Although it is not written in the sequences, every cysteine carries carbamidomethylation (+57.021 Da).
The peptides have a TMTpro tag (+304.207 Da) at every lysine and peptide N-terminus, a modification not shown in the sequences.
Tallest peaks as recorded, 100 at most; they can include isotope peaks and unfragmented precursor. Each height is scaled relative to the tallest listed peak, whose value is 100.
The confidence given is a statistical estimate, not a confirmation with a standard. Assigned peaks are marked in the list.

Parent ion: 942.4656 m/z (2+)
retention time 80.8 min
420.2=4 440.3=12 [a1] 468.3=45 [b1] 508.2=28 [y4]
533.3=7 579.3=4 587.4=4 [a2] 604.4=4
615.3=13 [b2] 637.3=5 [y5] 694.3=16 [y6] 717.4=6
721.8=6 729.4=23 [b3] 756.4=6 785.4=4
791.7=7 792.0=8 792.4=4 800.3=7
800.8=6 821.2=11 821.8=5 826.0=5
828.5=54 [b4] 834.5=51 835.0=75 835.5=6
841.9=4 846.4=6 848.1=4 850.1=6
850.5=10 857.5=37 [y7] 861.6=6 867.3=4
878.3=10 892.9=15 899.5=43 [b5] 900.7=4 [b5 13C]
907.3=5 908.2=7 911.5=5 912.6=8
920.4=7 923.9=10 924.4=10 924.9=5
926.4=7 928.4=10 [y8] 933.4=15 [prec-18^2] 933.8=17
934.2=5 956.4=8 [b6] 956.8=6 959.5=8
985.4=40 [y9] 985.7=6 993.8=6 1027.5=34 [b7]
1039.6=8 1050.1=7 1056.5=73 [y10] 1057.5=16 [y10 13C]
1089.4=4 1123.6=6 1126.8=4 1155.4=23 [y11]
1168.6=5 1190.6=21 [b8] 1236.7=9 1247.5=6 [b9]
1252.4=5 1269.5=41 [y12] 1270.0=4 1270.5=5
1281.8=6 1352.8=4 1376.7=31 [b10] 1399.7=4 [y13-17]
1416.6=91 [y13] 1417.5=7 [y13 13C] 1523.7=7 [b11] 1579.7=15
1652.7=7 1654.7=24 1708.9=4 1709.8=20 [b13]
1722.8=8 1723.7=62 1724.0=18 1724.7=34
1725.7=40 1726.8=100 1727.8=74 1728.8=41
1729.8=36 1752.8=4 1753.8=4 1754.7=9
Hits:
1. YFNVAGAYGEFGER - 0.99
PTMs: only the fixed ones | Monoisotopic mass: 1882.9175 Da | Mass error: -0.4 ppm | Bond coverage: 12 of 13 | Organism: Streptomyces formicae | Observed mass: 1882.917 Da | Stretches of unproven order: G12-E13

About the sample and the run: Organism: Streptomyces formicae. Recorded for this sample: material: whole-cell biomass; medium: SFM agar; time: 5 days growth. The digesting enzyme was trypsin. Precursors were fragmented using CID; instrument: Orbitrap Eclipse. The fragment scans are low resolution (about ±0.5 m/z).